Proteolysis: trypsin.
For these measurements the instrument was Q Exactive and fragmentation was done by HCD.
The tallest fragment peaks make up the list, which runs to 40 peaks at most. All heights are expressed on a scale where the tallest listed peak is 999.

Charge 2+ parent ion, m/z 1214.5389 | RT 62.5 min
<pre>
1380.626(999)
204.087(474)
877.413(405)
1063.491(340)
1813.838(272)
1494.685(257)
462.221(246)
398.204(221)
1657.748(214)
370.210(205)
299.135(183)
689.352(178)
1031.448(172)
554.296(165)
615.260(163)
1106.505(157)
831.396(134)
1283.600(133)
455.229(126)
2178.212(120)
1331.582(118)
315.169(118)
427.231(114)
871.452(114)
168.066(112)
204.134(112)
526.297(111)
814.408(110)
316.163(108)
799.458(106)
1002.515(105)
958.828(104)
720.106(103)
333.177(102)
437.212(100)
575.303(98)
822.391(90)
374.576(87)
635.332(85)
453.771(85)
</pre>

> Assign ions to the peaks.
[(204.134, "y2 +GK"), (333.177, "y3 +E"), (462.221, "y4 +E"), (575.303, "y5 +I"), (689.352, "y6 +N"), (877.413, "y8 +GM"), (1063.491, "y9 +W"), (1380.626, "y12 +PGY"), (1494.685, "y13 +N"), (1657.748, "y14 +Y"), (1813.838, "y16 +GV"), (615.260, "b7"), (315.169, "y3-H2O"), (299.135, "int. PSGG"), (398.204, "int. PSGGV"), (455.229, "int. PSGGVG")]

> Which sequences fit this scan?
GC[Carbamidomethyl]PSGGVGVYNPGYWGMNIEEGK
Confidence: 0.99

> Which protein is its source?
Alpha-L-arabinofuranosidase 1 (ASD1, Q9SG80, Arabidopsis thaliana), residues 135 to 157; number of other genes with the same peptide: 2.